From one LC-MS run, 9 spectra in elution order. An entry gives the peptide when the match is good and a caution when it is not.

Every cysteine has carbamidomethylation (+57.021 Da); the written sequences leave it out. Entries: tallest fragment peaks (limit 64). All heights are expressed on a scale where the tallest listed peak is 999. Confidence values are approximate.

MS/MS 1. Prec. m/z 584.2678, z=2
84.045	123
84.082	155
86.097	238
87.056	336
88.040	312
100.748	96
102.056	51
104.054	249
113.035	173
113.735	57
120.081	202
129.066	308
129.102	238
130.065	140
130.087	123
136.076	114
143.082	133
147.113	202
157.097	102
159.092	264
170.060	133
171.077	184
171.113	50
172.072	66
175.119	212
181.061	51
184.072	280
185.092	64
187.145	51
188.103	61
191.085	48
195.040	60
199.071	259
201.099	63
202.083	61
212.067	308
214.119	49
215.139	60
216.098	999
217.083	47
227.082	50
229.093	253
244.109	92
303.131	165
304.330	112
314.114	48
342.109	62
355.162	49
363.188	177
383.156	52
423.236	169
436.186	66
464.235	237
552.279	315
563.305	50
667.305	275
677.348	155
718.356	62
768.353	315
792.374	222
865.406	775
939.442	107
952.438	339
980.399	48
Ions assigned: 216.098 -> b2+ | 865.406 -> y7+ | 952.438 -> y8+ | 87.056 -> N immonium | 552.279 -> y4+ | 768.353 -> y6+ | 88.040 -> D immonium | 667.305 -> y5+ | 199.071 -> b2-NH3+ | 175.119 -> y1+ | 120.081 -> F immonium | 423.236 -> y3+ | 303.131 -> b3+ | 84.045 -> E-H2O immonium | 188.103 -> a2+ | 383.156 -> b4-NH3+ | 102.056 -> E immonium
Potential peptides:
- TNSPTDETFR - 0.99
Cleavages seen: 7 of 9
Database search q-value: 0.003
Measured neutral mass: 1166.521 Da
Looks chimeric with: NNFDNVTSEK [z=2] - 147.113 -> y1+ | 229.093 -> b2+ | 363.188 -> y3+ | 464.235 -> y4+ | 563.305 -> y5+ | 677.348 -> y6+ | 792.374 -> y7+ | 939.442 -> y8+

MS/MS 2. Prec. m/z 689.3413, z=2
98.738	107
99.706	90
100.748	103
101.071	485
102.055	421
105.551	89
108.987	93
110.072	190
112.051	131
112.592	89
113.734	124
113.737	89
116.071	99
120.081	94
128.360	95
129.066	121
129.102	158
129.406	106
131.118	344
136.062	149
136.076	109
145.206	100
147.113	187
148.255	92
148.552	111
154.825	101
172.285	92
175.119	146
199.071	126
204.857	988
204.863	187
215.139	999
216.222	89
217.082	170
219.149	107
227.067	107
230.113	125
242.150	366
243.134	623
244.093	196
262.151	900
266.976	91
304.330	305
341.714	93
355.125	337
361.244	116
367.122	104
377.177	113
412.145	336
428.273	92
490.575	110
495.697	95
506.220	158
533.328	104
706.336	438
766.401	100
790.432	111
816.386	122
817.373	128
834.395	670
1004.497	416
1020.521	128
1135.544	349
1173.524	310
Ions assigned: 215.139 -> a2+ | 243.134 -> b2+ | 101.071 -> Q immonium | 102.055 -> E immonium | 1135.544 -> y10+ | 147.113 -> y1+ | 129.102 -> y1-H2O+ | 1020.521 -> y9+ | 361.244 -> y3+ | 790.432 -> y7+ | 533.328 -> y5+
Potential peptides:
- LEDTEQETATLK - 0.85
- something unlisted - 0.15
Cleavages seen: 6 of 11
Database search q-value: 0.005
Measured neutral mass: 1376.668 Da

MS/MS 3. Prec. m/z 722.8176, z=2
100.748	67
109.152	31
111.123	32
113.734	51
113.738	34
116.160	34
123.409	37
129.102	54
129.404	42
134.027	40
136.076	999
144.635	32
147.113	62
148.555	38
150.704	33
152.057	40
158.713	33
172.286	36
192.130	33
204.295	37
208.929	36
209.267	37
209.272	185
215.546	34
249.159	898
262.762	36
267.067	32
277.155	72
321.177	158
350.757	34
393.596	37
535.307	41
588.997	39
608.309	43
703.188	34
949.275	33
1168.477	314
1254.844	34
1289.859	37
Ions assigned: nothing assigned
Potential peptides: no confident match
Measured neutral mass: 1443.621 Da

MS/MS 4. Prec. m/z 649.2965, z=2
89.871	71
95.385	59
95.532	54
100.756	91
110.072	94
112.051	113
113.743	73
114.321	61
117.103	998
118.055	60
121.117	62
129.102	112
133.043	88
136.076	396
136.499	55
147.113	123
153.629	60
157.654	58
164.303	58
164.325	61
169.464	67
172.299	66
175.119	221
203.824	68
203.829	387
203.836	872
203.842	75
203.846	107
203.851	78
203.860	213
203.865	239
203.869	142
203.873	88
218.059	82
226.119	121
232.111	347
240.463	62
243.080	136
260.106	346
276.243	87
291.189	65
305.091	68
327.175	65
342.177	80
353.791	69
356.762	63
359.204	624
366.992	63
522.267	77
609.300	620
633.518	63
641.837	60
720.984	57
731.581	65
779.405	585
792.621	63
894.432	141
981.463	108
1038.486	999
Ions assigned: nothing assigned
Potential peptides: no confident match
Measured neutral mass: 1296.578 Da

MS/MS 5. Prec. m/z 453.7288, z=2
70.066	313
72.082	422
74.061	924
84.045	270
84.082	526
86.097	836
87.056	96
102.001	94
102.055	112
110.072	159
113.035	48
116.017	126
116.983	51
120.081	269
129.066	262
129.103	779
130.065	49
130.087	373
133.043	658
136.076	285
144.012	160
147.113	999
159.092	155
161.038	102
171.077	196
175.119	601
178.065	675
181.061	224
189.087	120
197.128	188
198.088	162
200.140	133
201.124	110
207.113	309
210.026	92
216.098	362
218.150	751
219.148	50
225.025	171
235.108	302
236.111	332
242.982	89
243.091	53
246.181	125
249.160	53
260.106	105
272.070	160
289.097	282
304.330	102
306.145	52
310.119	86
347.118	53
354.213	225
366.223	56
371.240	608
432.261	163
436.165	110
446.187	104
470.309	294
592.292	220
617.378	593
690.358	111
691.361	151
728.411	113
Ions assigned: 147.113 -> y1+ | 74.061 -> a1+ | 129.103 -> y1-H2O+ | 133.043 -> C(cam) immonium | 84.082 -> K-NH3 immonium | 72.082 -> V immonium | 130.087 -> y1-NH3+ | 216.098 -> b2+ | 592.292 -> y4+ | 432.261 -> y3+ | 198.088 -> b2-H2O+ | 159.092 -> W immonium | 691.361 -> y5+ | 246.181 -> y2+ | 446.187 -> internal VCW | 87.056 -> N immonium
Potential peptides:
- TNVCWVK - 0.90
Cleavages seen: 5 of 6
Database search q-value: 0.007
Measured neutral mass: 905.443 Da
Looks chimeric with: CQFVPVR [z=2] - 175.119 -> y1+ | 289.097 -> b2+ | 371.240 -> y3+ | 436.165 -> b3+ | 470.309 -> y4+ | 617.378 -> y5+

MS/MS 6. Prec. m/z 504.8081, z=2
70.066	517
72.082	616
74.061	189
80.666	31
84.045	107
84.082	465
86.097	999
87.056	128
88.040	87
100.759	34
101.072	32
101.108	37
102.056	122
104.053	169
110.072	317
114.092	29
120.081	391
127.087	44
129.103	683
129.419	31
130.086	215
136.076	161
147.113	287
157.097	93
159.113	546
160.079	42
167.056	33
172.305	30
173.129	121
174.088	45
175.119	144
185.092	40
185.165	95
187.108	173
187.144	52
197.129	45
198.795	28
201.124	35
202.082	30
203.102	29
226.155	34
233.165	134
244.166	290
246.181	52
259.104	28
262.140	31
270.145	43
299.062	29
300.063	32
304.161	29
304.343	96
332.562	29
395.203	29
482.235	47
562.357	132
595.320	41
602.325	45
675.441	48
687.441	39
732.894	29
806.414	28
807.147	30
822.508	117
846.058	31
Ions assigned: 86.097 -> L/I immonium | 129.103 -> y1-H2O+ | 72.082 -> V immonium | 159.113 -> a2+ | 84.082 -> K-NH3 immonium | 120.081 -> F immonium | 147.113 -> y1+ | 130.086 -> y1-NH3+ | 187.108 -> b2+ | 562.357 -> y5+ | 173.129 -> internal IS-CO | 822.508 -> y7+ | 675.441 -> y6+ | 101.108 -> K immonium | 201.124 -> internal IS
Potential peptides:
- SVFISSLKK - 0.55
- something unlisted - 0.45
Measured neutral mass: 1007.602 Da

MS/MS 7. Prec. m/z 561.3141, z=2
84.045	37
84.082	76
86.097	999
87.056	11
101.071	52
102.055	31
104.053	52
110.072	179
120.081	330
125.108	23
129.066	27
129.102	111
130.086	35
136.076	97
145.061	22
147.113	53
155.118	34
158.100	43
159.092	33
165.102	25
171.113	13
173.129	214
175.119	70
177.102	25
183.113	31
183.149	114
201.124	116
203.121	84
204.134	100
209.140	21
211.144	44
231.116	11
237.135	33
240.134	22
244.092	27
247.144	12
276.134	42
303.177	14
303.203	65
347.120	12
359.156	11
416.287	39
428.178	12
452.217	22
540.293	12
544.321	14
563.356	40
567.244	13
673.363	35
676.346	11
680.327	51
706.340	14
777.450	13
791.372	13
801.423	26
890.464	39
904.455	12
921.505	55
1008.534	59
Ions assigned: nothing assigned
Potential peptides: no reliable match
Measured neutral mass: 1120.614 Da

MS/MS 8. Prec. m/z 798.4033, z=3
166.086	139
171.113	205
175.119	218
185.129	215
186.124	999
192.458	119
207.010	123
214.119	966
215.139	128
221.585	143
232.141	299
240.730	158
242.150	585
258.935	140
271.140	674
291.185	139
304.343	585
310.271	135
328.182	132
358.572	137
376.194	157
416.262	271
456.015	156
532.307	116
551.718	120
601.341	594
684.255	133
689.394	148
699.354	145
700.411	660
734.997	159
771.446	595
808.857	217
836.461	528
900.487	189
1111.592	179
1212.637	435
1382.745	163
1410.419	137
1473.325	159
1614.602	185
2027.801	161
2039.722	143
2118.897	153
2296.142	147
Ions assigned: nothing assigned
Potential peptides: unknown
Measured neutral mass: 2392.188 Da

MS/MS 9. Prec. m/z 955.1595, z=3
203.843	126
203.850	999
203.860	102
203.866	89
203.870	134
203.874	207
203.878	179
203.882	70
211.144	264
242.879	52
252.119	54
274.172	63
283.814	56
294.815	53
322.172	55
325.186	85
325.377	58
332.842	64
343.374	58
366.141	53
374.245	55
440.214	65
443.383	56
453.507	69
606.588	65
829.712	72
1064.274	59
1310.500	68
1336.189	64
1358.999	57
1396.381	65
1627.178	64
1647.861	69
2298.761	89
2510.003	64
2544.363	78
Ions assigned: nothing assigned
Potential peptides: none found
Measured neutral mass: 2862.457 Da

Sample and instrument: Protein cleavage by trypsin. Run on Q Exactive.